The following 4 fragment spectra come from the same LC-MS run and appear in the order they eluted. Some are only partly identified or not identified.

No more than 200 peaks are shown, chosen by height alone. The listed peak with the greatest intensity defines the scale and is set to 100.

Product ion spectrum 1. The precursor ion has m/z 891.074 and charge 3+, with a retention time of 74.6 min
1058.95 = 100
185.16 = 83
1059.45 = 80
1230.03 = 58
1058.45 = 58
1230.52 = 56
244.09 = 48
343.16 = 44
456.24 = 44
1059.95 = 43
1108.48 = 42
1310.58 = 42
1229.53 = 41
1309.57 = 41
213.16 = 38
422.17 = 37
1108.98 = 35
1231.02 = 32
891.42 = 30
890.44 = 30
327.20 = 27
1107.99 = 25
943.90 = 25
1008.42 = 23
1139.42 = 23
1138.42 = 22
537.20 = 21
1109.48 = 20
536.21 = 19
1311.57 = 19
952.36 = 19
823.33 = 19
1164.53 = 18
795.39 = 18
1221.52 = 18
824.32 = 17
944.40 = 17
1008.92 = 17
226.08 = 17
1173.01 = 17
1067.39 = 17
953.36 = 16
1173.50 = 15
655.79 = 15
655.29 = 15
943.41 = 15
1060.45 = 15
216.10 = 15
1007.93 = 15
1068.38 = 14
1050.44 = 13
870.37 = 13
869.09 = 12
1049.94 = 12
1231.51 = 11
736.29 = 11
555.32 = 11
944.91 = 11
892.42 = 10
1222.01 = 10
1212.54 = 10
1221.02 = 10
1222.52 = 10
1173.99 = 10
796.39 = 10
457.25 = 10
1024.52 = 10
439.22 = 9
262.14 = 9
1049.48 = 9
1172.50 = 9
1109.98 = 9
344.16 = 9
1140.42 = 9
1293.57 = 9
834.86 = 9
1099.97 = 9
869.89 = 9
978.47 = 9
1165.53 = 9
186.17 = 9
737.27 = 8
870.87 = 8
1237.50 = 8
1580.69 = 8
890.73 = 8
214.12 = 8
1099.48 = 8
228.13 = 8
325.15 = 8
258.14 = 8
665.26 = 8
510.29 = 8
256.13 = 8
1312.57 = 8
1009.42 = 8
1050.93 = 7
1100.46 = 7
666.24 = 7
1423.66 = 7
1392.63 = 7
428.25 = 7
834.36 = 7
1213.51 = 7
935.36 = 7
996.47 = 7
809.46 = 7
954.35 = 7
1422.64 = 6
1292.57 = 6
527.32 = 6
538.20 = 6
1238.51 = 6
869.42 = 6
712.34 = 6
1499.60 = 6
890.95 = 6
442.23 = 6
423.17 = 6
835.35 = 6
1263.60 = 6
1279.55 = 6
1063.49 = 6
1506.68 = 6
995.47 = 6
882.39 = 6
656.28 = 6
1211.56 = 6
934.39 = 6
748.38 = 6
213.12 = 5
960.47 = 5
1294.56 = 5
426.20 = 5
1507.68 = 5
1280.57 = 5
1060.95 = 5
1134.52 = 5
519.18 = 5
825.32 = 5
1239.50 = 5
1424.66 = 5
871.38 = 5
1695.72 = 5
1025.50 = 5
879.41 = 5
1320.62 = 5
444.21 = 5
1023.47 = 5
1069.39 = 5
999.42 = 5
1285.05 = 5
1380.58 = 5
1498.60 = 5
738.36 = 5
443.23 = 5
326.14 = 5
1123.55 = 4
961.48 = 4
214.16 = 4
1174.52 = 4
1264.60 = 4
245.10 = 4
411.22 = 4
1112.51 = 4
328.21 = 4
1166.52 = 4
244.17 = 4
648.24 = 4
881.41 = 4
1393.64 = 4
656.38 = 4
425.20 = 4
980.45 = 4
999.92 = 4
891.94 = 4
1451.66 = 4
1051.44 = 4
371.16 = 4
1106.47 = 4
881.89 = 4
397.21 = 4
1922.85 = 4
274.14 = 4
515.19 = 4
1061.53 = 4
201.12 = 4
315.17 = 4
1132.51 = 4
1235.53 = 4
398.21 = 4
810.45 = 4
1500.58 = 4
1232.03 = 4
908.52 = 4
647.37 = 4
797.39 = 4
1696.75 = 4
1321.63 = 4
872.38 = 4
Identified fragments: 185.16 a2, 186.17 a2 13C, 201.12 internal VT, 213.16 b2, 214.12 internal VN, 214.16 b2 13C, 216.10 internal NE-CO, 226.08 internal NE-H2O, 244.09 internal NE, 245.10 internal NE 13C, 262.14 y2, 325.15 internal VNE-H2O, 327.20 b3, 328.21 b3 13C, 343.16 internal VNE, 344.16 internal VNE 13C, 422.17 y3, 423.17 y3 13C, 439.22 b4-NH3, 442.23 internal VNEV, 456.24 b4, 457.25 b4 13C, 519.18 y4-NH3, 527.32 a5, 536.21 y4, 555.32 b5, 648.24 y5-NH3, 665.26 y5, 736.29 y6, 823.33 y7, 834.86 y14^2+, 870.37 y15^2+, 870.87 y15^2+ 13C, 871.38 y15^2+ 13C2, 943.90 y16^2+, 944.40 y16^2+ 13C, 944.91 y16^2+ 13C2, 952.36 y8, 995.47 b18-NH3^2+, 999.42 y17-H2O^2+, 999.92 y17-H2O^2+ 13C, 1008.42 y17^2+, 1008.92 y17^2+ 13C, 1009.42 y17^2+ 13C2, 1049.94 y18-H2O^2+, 1050.44 y18-H2O^2+ 13C, 1058.95 y18^2+, 1059.45 y18^2+ 13C, 1059.95 y18^2+ 13C2, 1060.45 y18^2+ 13C3, 1067.39 y9, 1099.48 y19-H2O^2+, 1099.97 y19-H2O^2+ 13C, 1108.48 y19^2+, 1108.98 y19^2+ 13C, 1109.48 y19^2+ 13C2, 1109.98 y19^2+ 13C3, 1138.42 y10, 1139.42 y10 13C, 1140.42 y10 13C2, 1164.53 y20-NH3^2+, 1173.01 y20^2+, 1221.02 y21-H2O^2+, 1221.52 y21-NH3^2+, 1222.01 y21-NH3^2+ 13C, 1222.52 y21-NH3^2+ 13C2, 1237.50 y11, 1238.51 y11 13C, 1239.50 y11 13C2, 1279.55 y22^2+
Best match: LVNEVTEFAK[Trimethyl]TC[Carbamidomethyl]VADESAENC[Carbamidomethyl]DK (prob. 85%); none of these (prob. 15%)
Molecular formula: C111H179N29O43S2
Calculated monoisotopic mass: 2670.2153 Da
From protein: Albumin (ALB, P02768)

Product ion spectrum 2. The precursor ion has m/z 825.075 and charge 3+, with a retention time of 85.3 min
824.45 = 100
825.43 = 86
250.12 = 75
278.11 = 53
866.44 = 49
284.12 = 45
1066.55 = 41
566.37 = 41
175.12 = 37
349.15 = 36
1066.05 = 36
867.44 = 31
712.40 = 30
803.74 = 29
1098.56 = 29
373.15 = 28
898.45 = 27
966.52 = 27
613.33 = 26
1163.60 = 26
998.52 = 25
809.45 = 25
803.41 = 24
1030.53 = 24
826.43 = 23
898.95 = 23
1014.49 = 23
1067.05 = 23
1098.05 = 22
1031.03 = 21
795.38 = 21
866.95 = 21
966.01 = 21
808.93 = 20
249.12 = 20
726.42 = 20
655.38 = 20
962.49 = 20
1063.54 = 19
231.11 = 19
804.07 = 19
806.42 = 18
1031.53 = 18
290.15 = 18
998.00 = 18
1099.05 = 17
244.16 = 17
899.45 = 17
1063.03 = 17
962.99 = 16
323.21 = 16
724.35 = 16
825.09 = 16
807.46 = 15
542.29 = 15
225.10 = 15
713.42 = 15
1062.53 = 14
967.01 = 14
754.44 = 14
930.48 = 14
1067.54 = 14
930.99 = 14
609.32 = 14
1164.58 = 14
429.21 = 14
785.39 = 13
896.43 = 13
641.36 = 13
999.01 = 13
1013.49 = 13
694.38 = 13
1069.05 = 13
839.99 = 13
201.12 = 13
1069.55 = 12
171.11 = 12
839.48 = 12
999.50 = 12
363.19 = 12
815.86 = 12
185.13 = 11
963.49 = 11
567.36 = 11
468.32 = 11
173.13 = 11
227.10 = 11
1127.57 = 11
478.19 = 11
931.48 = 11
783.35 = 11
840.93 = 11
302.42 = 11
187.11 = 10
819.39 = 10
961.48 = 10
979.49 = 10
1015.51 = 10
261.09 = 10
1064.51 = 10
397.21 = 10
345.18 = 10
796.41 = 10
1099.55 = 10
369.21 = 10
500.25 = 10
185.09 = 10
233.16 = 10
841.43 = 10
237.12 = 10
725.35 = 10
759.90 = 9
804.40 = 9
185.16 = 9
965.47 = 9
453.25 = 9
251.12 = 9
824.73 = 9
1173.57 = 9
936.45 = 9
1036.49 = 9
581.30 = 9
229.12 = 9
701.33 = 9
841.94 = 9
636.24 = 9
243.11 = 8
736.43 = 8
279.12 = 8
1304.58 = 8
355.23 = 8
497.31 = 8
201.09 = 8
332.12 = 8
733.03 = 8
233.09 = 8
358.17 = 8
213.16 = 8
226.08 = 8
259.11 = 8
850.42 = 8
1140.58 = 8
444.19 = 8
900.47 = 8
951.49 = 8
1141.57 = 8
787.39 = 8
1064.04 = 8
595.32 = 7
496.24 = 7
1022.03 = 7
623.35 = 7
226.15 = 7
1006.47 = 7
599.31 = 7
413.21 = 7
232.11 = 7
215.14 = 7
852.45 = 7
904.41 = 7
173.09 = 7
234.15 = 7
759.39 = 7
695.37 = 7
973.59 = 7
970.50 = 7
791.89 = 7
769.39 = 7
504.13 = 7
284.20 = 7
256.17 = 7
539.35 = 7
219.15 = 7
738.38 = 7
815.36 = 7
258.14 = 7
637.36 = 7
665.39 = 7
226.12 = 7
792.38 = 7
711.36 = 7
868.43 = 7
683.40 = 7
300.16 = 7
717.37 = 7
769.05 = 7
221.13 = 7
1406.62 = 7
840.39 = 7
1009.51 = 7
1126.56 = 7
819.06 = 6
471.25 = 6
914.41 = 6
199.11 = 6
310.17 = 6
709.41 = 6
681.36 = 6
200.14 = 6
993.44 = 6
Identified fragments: 175.12 y1, 250.12 a2, 251.12 a2 13C, 261.09 b2-NH3, 278.11 b2, 279.12 b2 13C, 332.12 b3-NH3, 349.15 b3, 429.21 y6^2+, 478.19 b4, 803.41 p-CH4SO^3+, 803.74 p-CH4SO^3+ 13C, 804.07 p-CH4SO^3+ 13C2, 808.93 y13-CH4SO^2+, 819.06 p-NH3^3+, 819.39 p-NH3^3+ 13C, 824.73 p^3+, 840.39 y6-NH3, 840.93 y13^2+, 841.43 y13^2+ 13C, 898.45 y14^2+, 898.95 y14^2+ 13C, 899.45 y14^2+ 13C2, 962.49 y15^2+, 962.99 y15^2+ 13C, 963.49 y15^2+ 13C2, 966.01 y16-CH4SO^2+, 966.52 y16-CH4SO^2+ 13C, 967.01 y16-CH4SO^2+ 13C2, 970.50 y7, 998.00 y16^2+, 1030.53 y17-CH4SO^2+, 1031.03 y17-CH4SO^2+ 13C, 1031.53 y17-CH4SO^2+ 13C2, 1062.53 y17^2+, 1063.03 y17^2+ 13C, 1063.54 y17^2+ 13C2, 1064.04 y17^2+ 13C3, 1066.05 y18-CH4SO^2+, 1066.55 y18-CH4SO^2+ 13C, 1067.05 y18-CH4SO^2+ 13C2, 1098.05 y18^2+
Best match: NYAEAKDVFLGM[Oxidation]FLYEYARR with an M+1 precursor (prob. 90%)
Molecular formula: C114H166N28O32S
Calculated monoisotopic mass: 2471.1944 Da
From protein: Albumin (ALB, P02768)

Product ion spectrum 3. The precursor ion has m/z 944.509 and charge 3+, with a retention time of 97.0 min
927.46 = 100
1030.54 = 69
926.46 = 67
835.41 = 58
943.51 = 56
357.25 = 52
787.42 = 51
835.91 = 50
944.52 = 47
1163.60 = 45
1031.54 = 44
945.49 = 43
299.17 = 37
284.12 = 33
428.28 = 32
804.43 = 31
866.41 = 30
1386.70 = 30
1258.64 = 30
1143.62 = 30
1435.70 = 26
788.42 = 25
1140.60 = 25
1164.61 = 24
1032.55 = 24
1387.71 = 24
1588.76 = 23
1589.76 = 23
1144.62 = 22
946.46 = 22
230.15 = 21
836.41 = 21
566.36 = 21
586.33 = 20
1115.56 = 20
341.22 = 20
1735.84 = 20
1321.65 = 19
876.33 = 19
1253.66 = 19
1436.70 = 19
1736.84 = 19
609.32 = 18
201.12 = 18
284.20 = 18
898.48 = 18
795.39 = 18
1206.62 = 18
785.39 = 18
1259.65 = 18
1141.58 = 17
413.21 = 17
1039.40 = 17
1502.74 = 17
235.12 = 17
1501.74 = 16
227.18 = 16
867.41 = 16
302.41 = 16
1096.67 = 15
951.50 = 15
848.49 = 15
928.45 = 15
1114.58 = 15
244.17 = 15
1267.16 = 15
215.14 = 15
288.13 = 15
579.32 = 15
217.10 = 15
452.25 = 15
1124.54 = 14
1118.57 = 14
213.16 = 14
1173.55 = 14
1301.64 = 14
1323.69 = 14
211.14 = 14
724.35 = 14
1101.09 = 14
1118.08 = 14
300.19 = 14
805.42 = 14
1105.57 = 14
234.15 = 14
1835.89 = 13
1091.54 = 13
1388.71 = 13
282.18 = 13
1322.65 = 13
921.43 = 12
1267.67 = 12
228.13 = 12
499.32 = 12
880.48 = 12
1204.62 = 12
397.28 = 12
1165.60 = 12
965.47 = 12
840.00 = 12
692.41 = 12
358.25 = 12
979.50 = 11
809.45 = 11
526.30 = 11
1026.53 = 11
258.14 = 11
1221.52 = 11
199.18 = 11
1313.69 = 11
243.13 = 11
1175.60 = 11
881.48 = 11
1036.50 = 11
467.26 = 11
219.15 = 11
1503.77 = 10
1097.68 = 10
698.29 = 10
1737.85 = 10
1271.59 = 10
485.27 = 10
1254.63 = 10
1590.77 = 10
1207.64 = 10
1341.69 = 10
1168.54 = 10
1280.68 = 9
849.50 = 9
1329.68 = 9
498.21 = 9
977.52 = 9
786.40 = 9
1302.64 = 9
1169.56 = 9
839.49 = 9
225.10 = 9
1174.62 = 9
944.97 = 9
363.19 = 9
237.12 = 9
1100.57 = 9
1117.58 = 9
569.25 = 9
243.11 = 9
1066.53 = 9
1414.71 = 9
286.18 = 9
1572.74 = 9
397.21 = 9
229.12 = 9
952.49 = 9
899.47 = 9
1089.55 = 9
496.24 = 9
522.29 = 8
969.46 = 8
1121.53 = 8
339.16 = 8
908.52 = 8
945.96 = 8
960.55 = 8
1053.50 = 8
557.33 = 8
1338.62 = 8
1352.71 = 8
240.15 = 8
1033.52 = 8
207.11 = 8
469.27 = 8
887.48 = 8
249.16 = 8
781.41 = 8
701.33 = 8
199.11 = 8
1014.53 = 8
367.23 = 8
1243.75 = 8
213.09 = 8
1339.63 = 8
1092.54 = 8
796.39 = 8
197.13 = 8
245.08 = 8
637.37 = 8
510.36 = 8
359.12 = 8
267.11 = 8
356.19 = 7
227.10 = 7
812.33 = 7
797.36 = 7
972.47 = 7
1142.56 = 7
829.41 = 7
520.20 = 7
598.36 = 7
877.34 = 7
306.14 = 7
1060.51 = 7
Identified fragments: 258.14 internal LSG, 282.18 b3-H2O, 284.20 internal LGI, 299.17 internal LGQ, 300.19 b3, 356.19 internal GQLG, 357.25 y3, 358.25 y3 13C, 359.12 internal N[Deamidated]GAD, 428.28 y4, 467.26 b5-H2O, 485.27 b5, 557.33 y5, 598.36 b6, 637.37 b7-H2O, 787.42 y7, 788.42 y7 13C, 1014.53 b21-NH3^2+, 1030.54 y10, 1031.54 y10 13C, 1032.55 y10 13C2, 1096.67 b11, 1097.68 b11 13C, 1117.58 y22^2+, 1118.08 y22^2+ 13C, 1143.62 y11, 1144.62 y11 13C, 1165.60 y23-NH3^2+, 1243.75 b12, 1258.64 y12, 1259.65 y12 13C, 1329.68 y13, 1386.70 y14, 1387.71 y14 13C, 1388.71 y14 13C2, 1501.74 y15, 1502.74 y15 13C, 1588.76 y16, 1589.76 y16 13C, 1590.77 y16 13C2, 1735.84 y17, 1736.84 y17 13C, 1737.85 y17 13C2
Best match: SVLGQLGITKVFSN[Deamidated]GADLSGVTEEAPLK (prob. 90%)
Molecular formula: C125H207N31O43
Calculated monoisotopic mass: 2830.4964 Da
From protein: Alpha-1-antitrypsin (SERPINA1, P01009)

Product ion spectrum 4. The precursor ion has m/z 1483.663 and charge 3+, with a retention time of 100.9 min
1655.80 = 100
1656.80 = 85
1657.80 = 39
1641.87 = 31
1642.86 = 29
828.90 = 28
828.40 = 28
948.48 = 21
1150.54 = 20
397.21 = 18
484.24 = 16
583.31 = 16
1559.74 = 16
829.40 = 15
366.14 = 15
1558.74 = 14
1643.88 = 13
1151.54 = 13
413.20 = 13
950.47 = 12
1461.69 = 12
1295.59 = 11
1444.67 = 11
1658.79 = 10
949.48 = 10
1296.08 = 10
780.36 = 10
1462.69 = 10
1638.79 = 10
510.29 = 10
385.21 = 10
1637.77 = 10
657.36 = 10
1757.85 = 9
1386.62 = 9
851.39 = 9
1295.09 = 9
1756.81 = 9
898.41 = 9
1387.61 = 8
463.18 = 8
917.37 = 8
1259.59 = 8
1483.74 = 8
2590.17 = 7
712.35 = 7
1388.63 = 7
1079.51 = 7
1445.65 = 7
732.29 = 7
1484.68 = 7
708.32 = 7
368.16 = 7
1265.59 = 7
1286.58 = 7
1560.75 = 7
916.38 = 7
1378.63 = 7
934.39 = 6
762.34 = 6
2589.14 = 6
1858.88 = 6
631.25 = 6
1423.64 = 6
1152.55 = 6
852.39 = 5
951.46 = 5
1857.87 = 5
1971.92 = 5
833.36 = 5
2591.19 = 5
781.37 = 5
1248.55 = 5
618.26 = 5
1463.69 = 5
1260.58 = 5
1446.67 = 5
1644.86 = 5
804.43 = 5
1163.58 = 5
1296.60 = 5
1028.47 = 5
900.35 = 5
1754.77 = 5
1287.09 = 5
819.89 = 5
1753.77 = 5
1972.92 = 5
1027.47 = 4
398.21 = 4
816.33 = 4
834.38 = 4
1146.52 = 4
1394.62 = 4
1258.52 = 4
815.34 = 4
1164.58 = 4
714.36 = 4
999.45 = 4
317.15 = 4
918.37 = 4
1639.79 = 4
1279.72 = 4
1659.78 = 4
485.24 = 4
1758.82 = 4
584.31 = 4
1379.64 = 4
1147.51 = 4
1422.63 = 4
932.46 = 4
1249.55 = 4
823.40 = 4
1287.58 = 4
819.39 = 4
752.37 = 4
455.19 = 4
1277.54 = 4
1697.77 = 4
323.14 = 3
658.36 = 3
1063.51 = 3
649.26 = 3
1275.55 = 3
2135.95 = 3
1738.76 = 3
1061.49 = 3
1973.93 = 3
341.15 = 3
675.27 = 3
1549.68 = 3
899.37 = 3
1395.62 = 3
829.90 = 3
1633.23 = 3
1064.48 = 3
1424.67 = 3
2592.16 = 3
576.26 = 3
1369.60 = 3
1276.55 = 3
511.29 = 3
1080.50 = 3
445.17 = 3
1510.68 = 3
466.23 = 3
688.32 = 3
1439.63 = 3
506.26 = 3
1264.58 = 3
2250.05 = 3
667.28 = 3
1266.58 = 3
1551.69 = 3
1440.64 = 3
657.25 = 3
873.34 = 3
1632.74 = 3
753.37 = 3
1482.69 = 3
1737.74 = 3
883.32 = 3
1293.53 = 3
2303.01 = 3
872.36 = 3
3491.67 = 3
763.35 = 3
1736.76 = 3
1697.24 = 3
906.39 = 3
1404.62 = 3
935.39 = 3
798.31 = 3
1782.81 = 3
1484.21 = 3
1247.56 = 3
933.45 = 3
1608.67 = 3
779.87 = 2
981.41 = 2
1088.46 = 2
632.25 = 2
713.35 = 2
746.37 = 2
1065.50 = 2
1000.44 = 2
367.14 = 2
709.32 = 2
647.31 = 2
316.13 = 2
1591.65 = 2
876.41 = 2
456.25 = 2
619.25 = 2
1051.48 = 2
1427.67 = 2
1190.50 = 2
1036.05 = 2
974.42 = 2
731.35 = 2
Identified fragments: 368.16 b3, 397.21 y3, 398.21 y3 13C, 466.23 y8-NH3^2+, 510.29 y4, 511.29 y4 13C, 649.26 b6-H2O, 657.36 y5, 658.36 y5 13C, 667.28 b6, 762.34 b7-H2O, 763.35 b7-H2O 13C, 780.36 b7, 781.37 b7 13C, 804.43 y6, 948.48 y8, 949.48 y8 13C, 1063.51 y9, 1150.54 y10, 1151.54 y10 13C, 1152.55 y10 13C2, 1247.56 y11-H2O, 1248.55 y11-NH3, 1249.55 y11-NH3 13C, 1378.63 y12, 1379.64 y12 13C, 1510.68 y27-H2O^2+, 1782.81 y31-NH3^2+
Best match: GFYPSDISVEWESN[Deamidated]GQPENNYKTTPPMLDSDGSFFLYSK with an M+1 precursor (prob. 60%); GFYPSDISVEWESNGQPENN[Deamidated]YKTTPPMLDSDGSFFLYSK with an M+1 precursor (prob. 10%); GFYPSDISVEWESNGQPEN[Deamidated]NYKTTPPMLDSDGSFFLYSK with an M+1 precursor (prob. 10%); none of these (prob. 20%)
From protein: Immunoglobulin heavy constant gamma 2 (IGHG2, P01859)

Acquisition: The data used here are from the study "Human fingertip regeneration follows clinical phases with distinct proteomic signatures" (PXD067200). Source organism: Homo sapiens. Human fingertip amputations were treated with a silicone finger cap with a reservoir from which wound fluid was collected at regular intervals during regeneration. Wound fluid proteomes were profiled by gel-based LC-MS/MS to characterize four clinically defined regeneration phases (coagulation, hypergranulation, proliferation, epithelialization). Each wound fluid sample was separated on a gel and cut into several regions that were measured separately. Conditions of this sample: material: wound fluid; clinical group: fingertip amputation wound; treatment: silicone finger cap. Digestion was done with trypsin. The data come from Q Exactive HF.